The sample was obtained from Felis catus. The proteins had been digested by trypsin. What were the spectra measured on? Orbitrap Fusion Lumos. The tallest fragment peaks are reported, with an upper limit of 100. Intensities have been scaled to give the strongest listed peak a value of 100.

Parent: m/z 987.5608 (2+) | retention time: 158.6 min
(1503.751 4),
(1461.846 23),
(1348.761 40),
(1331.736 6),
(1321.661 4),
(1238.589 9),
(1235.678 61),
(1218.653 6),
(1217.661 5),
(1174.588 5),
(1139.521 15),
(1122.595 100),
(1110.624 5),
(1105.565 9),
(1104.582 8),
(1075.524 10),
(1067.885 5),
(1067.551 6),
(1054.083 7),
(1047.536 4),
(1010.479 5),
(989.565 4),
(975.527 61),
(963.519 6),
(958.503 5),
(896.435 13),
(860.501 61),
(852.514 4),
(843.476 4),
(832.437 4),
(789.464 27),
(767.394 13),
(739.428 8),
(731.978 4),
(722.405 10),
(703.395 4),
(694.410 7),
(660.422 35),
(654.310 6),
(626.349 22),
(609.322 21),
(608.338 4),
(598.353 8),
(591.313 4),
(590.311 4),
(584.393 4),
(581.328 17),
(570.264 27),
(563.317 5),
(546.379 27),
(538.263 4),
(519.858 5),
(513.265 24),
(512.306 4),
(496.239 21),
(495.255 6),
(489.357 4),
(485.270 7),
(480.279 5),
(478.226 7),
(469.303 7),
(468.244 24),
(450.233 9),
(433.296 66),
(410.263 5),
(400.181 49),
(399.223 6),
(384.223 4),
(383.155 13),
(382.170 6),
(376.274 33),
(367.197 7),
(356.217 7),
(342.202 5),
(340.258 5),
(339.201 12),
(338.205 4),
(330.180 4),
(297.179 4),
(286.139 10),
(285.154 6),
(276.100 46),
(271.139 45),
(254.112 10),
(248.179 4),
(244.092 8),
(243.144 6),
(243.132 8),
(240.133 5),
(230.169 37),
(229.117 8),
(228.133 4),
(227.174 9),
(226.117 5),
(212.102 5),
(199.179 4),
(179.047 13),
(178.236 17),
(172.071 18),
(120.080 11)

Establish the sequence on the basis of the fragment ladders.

The precursor at m/z 987.5608, charge 2+, has a neutral mass of 1973.107 Da.

Reading the y ions from the C-terminus, with water plus a proton (19.018) as the start:
y1 376.274: +357.256 = K(+229.16)
y2 433.296: +57.022 = G
y3 546.379: +113.083 = L/I
y4 660.422: +114.043 = N
y5 789.464: +129.042 = E
y6 860.501: +71.037 = A
y7 975.527: +115.026 = D
y8 1122.595: +147.068 = F
y9 1235.678: +113.083 = L/I
y10 1348.761: +113.083 = L/I
y11 1461.846: +113.085 = L/I
Final y -> MH+: 512.27 = an open gap

We read the b series from the N-terminus, starting from a proton (1.007):
b2 172.071: +171.064 = a gap (could be G + N, in either order)
b3 271.139: +99.068 = V
b4 400.181: +129.042 = E
b5 513.265: +113.084 = L/I
b6 626.349: +113.084 = L/I
b7 739.428: +113.079 = L/I
b8 852.514: +113.086 = L/I

The steps fix {171.064}VELLLLFDAENLGK(tmt), where a mass stands for residues that they leave open. L stands for leucine or isoleucine, which have the same mass.

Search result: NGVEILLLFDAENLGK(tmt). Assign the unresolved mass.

NG weighs 171.064, for the gap of 171.064.
The whole peptide comes to 1973.104 Da, against 1973.107 measured.

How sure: 99%
Peak labels: 120.080 = imm F; 172.071 = b2; 199.179 = internal IL-CO; 227.174 = internal IL; 228.133 = internal NL; 229.117 = internal VE; 230.169 = intact tag; 243.132 = internal EI; 243.144 = a3; 244.092 = internal EN; 254.112 = b3-NH3; 271.139 = b3; 285.154 = internal NLG; 286.139 = internal GVE; 338.205 = internal EIL-H2O; 340.258 = internal ILL; 342.202 = internal VEI; 356.217 = internal EIL; 376.274 = y1; 382.170 = b4-H2O; 383.155 = b4-NH3; 399.223 = internal GVEI; 400.181 = b4; 433.296 = y2; 469.303 = internal EILL; 485.270 = a5; 495.255 = b5-H2O; 496.239 = b5-NH3; 513.265 = b5; 546.379 = y3; 598.353 = a6; 608.338 = b6-H2O; 609.322 = b6-NH3; 626.349 = b6; 660.422 = y4; 722.405 = b7-NH3; 739.428 = b7; 789.464 = y5; 843.476 = y6-NH3; 852.514 = b8; 860.501 = y6; 958.503 = y7-NH3; 975.527 = y7; 1104.582 = y8-H2O; 1105.565 = y8-NH3; 1122.595 = y8; 1217.661 = y9-H2O; 1218.653 = y9-NH3; 1235.678 = y9; 1331.736 = y10-NH3; 1348.761 = y10; 1461.846 = y11